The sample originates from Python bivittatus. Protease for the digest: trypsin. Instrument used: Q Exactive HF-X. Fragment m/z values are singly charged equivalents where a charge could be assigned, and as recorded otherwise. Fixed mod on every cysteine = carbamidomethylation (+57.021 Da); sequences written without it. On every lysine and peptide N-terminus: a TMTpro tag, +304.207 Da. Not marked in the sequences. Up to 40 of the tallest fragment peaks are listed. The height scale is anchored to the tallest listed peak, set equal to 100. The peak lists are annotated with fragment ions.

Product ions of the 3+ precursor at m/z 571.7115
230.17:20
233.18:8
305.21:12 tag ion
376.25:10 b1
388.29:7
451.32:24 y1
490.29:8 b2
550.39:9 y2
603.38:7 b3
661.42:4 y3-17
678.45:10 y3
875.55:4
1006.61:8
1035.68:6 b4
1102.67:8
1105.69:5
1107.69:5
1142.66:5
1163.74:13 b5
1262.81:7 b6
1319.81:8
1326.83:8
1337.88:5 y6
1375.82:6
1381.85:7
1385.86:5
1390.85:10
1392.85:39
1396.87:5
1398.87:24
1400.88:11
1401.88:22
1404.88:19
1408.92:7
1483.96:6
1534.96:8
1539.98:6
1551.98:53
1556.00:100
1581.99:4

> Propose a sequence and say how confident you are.
ANLKQVK
Probability: 0.99
Other candidates: none found

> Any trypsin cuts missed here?
Missed sites: 1, after K4.